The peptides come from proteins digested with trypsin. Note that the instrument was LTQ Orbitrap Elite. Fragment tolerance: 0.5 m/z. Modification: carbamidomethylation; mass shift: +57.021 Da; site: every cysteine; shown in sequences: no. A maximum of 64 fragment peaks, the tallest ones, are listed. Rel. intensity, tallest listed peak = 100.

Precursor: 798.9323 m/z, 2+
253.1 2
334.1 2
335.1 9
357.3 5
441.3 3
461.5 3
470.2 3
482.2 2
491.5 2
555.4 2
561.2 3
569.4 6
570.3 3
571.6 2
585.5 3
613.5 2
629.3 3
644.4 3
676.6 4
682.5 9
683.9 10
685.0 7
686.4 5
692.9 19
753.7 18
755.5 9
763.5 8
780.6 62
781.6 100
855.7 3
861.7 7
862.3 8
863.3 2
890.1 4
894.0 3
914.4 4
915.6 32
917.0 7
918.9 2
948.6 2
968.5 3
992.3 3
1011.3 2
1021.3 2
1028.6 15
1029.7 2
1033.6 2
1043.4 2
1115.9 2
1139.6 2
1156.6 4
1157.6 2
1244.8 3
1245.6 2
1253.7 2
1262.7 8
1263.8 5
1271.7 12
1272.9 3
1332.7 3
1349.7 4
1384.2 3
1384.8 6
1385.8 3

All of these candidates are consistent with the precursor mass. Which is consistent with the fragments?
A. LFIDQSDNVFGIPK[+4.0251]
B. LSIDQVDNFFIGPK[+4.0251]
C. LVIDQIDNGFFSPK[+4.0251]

C fits best. Matches among the b and y ions: 2 for A, 1 for B and 17 for C.

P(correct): 0.99
Identified fragments:
y3: 335.1
b4: 441.3
y4: 482.2
b5: 569.4
b5 13C: 570.3
y5: 629.3
b6: 682.5
y12-H2O(2+): 683.9
y6: 686.4
y12(2+): 692.9
b7-NH3: 780.6
y8: 915.6
b9: 968.5
y9: 1028.6
y9 13C: 1029.7
y10-NH3: 1139.6
y10: 1156.6
y10 13C: 1157.6
y11-H2O: 1253.7
b11: 1262.7
b11 13C: 1263.8
y11: 1271.7
b12-NH3: 1332.7
b12: 1349.7
y12: 1384.8
y12 13C: 1385.8